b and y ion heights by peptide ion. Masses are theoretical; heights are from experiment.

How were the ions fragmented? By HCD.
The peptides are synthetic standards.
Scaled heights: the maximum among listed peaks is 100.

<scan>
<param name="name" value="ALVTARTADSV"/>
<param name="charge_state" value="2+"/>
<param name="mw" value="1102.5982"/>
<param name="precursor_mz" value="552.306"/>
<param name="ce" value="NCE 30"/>
<mz>118.09 185.13 205.12 284.20 320.15 385.24 410.71 460.25 492.23 612.38 648.33 713.43 719.37 784.47 820.42 899.49 919.48 986.53</mz>
<intensity>10 91 22 15 3 5 1 5 1 4 9 2 26 7 100 14 68 7</intensity>
<assignment>"y1" "b2" "y2" "b3" "y3" "b4" "y8^2" "y9^2" "y5" "b6" "y6" "b7" "y7" "b8" "y8" "b9" "y9" "b10"</assignment>
</scan>

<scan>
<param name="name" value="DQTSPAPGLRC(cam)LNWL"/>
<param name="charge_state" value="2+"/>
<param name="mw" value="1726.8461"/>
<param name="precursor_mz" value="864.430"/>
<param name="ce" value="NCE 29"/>
<mz>132.10 244.09 318.18 345.14 432.17 432.22 529.23 545.31 564.80 600.26 648.85 692.36 705.84 742.89 798.88 861.44 867.42 974.52 1023.52 1031.55 1128.60 1199.64 1296.69 1383.72 1410.68 1484.77</mz>
<intensity>4 100 28 29 10 3 4 4 35 11 38 8 7 3 10 10 3 2 6 8 95 10 92 13 10 3</intensity>
<assignment>"y1" "b2" "y2" "b3" "b4" "y3" "b5" "y4" "y9^2" "b6" "y11^2" "y12^2" "b13^2" "y13^2" "b14^2" "y6" "b9" "y7" "b10" "y8" "y9" "y10" "y11" "y12" "b13" "y13"</assignment>
</scan>

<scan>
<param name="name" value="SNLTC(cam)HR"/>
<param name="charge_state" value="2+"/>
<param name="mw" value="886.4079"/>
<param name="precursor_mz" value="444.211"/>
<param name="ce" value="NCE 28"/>
<mz>175.12 202.08 287.13 312.18 315.17 343.67 400.70 472.21 573.26 686.34 800.38</mz>
<intensity>22 87 3 14 11 31 17 44 100 63 3</intensity>
<assignment>"y1" "b2" "y4^2" "y2" "b3" "y5^2" "y6^2" "y3" "y4" "y5" "y6"</assignment>
</scan>

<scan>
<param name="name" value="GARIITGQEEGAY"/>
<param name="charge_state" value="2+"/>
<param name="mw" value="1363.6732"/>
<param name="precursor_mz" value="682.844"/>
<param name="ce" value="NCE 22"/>
<mz>182.08 253.12 310.14 439.18 463.76 511.34 528.28 556.79 568.22 592.31 612.38 753.30 797.46 854.35 926.51 1055.55 1112.57 1183.61</mz>
<intensity>77 36 29 11 14 58 25 92 16 100 29 9 38 24 28 44 41 34</intensity>
<assignment>"y1" "y2" "y3" "y4" "b9^2" "b5" "b10^2" "b11^2" "y5" "b12^2" "b6" "y7" "b8" "y8" "b9" "b10" "b11" "b12"</assignment>
</scan>

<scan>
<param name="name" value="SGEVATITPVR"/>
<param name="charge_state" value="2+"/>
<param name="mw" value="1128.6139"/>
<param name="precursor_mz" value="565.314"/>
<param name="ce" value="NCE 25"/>
<mz>145.06 175.12 274.10 343.71 371.24 373.17 428.77 444.21 472.29 493.29 545.26 585.37 658.34 686.42 757.46 759.39 856.53 985.57</mz>
<intensity>9 2 62 1 18 29 2 22 45 2 9 32 3 79 100 2 26 1</intensity>
<assignment>"b2" "y1" "b3" "y6^2" "y3" "b4" "y8^2" "b5" "y4" "y9^2" "b6" "y5" "b7" "y6" "y7" "b8" "y8" "y9"</assignment>
</scan>

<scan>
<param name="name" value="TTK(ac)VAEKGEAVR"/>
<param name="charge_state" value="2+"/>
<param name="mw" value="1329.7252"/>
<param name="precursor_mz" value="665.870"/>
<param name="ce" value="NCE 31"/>
<mz>175.12 203.10 345.22 373.21 472.28 531.29 564.82 615.35 659.38 788.43 859.46 958.53 1128.64</mz>
<intensity>10 4 13 32 11 30 61 24 31 24 100 61 23</intensity>
<assignment>"y1" "b2" "y3" "b3" "b4" "y5" "y10^2" "y11^2" "y6" "y7" "y8" "y9" "y10"</assignment>
</scan>

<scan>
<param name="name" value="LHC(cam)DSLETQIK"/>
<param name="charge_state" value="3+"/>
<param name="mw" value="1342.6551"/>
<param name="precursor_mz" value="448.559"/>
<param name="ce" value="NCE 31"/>
<mz>147.11 251.15 260.20 307.12 388.26 411.18 489.30 526.21 613.24 618.35 726.32 731.43 855.37</mz>
<intensity>25 55 27 14 9 11 63 19 74 100 14 7 3</intensity>
<assignment>"y1" "b2" "y2" "b5^2" "y3" "b3" "y4" "b4" "b5" "y5" "b6" "y6" "b7"</assignment>
</scan>

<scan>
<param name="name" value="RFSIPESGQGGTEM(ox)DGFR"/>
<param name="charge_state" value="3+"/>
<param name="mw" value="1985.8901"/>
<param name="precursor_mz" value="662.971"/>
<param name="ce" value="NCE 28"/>
<mz>175.12 301.18 365.70 379.21 391.21 409.21 436.18 437.72 464.70 493.21 494.24 501.75 504.29 530.26 557.24 558.78 629.26 641.27 730.39 742.31 770.31 817.42 871.36 874.44 928.38 985.40 1002.50 1059.52 1113.46 1116.54 1257.52</mz>
<intensity>14 3 2 17 5 2 3 2 1 8 11 2 100 19 3 5 2 16 48 14 16 22 12 25 21 49 16 7 3 2 2</intensity>
<assignment>"y1" "b5^2" "b6^2" "y3" "b3" "b7^2" "y7^2" "b8^2" "y8^2" "y9^2" "y4" "b9^2" "b4" "b10^2" "y10^2" "b11^2" "y12^2" "y5" "b6" "y14^2" "y6" "b7" "y7" "b8" "y8" "y9" "b9" "b10" "y10" "b11" "y12"</assignment>
</scan>

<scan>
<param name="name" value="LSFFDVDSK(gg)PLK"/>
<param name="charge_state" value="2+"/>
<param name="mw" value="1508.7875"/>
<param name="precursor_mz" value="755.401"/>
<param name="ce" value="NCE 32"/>
<mz>147.11 201.12 260.20 348.19 357.25 508.27 581.81 599.39 610.29 655.34 686.42 801.45 900.51 1015.54 1162.61 1309.68 1396.71</mz>
<intensity>15 18 6 10 54 3 12 12 5 7 39 55 43 100 64 18 10</intensity>
<assignment>"y1" "b2" "y2" "b3" "y3" "y8^2" "y9^2" "y4" "b5" "y10^2" "y5" "y6" "y7" "y8" "y9" "y10" "y11"</assignment>
</scan>

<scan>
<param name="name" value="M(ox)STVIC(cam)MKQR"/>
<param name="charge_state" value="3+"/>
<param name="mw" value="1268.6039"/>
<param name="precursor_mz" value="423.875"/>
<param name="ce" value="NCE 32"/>
<mz>175.12 216.14 235.07 281.66 303.18 361.68 418.22 431.27 467.75 518.28 561.79 562.31 722.34 835.43 934.50</mz>
<intensity>37 2 7 4 27 61 96 29 39 11 7 51 100 55 8</intensity>
<assignment>"y1" "y3^2" "b2" "y4^2" "y2" "y5^2" "y6^2" "y3" "y7^2" "y8^2" "y9^2" "y4" "y5" "y6" "y7"</assignment>
</scan>

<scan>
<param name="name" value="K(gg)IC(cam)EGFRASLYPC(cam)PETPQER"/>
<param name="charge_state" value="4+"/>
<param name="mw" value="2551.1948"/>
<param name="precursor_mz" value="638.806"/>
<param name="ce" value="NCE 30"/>
<mz>175.12 265.14 304.16 315.66 356.23 428.71 432.22 503.25 516.26 529.27 538.77 557.25 582.28 630.32 638.83 645.30 720.36 759.36 768.89 793.37 848.90 849.39 856.42 1005.49 1016.45 1113.50 1163.56 1276.65 1439.71</mz>
<intensity>4 4 1 2 5 25 2 2 1 27 1 8 14 42 54 1 85 9 8 1 10 9 100 1 5 3 1 4 5</intensity>
<assignment>"y1" "y4^2" "y2" "y5^2" "b2" "y7^2" "y3" "b7^2" "b3" "y4" "b8^2" "y9^2" "b9^2" "y5" "b10^2" "b4" "b11^2" "y6" "b12^2" "b19^3" "b13^2" "b6" "y7" "b7" "y8" "y9" "b9" "b10" "b11"</assignment>
</scan>

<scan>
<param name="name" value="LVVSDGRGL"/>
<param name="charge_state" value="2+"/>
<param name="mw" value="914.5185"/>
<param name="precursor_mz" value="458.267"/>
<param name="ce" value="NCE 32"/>
<mz>213.16 312.23 401.72 402.25 517.27 604.30 703.37 802.44</mz>
<intensity>32 1 1 32 11 50 100 9</intensity>
<assignment>"b2" "b3" "y8^2" "y4" "y5" "y6" "y7" "y8"</assignment>
</scan>

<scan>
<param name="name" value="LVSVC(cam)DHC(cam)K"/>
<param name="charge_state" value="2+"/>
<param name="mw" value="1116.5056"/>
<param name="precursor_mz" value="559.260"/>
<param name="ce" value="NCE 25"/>
<mz>147.11 213.16 300.19 307.14 360.13 409.67 444.20 453.18 502.72 674.32 719.26 811.38 818.33 905.36 971.41 1004.43</mz>
<intensity>2 34 7 6 2 2 5 64 18 2 20 3 10 100 2 4</intensity>
<assignment>"y1" "b2" "b3" "y2" "y5^2" "y6^2" "y3" "y7^2" "y8^2" "b6" "y5" "b7" "y6" "y7" "b8" "y8"</assignment>
</scan>